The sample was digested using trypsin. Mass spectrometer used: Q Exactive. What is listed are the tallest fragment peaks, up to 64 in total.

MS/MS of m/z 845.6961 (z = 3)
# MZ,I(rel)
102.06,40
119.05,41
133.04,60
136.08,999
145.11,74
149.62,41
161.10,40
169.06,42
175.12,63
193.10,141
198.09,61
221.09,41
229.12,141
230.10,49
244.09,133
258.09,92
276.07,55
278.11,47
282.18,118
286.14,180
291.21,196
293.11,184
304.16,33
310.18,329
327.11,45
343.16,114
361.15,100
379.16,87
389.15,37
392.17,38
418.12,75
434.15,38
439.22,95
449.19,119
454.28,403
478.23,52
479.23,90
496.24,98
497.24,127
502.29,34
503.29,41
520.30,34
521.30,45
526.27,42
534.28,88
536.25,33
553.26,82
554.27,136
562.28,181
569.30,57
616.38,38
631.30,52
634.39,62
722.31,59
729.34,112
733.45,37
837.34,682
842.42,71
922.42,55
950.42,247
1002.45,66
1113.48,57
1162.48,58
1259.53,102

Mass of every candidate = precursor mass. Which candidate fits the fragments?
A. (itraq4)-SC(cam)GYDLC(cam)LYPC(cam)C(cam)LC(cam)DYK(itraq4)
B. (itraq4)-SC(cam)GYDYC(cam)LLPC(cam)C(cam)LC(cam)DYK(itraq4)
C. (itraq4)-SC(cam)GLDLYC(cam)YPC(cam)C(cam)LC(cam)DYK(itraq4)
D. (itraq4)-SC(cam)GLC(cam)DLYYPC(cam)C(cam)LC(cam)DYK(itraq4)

The peptide is (itraq4)-SC(cam)GLC(cam)DLYYPC(cam)C(cam)LC(cam)DYK(itraq4) (D). The b and y ion matches total 11 for A, 10 for B, 12 for C and 15 for D.

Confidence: 0.99
Peak assignments: 291.21 (y1) | 454.28 (y2) | 569.30 (y3) | 729.34 (y4) | 842.42 (y5) | 1002.45 (y6) | 1162.48 (y7) | 1259.53 (y8) | 392.17 (b2) | 449.19 (b3) | 562.28 (b4) | 722.31 (b5) | 837.34 (b6) | 950.42 (b7) | 1113.48 (b8) | 534.28 (a4) | 922.42 (a7) | 229.12 (int DL) | 230.10 (int PC(cam)-CO) | 258.09 (int PC(cam)) | 276.07 (int C(cam)D) | 389.15 (int LC(cam)D) | 418.12 (int PC(cam)C(cam)) | 434.15 (int C(cam)C(cam)L) | 133.04 (C(cam) immonium) | 136.08 (Y immonium) | 145.11 (tag ion)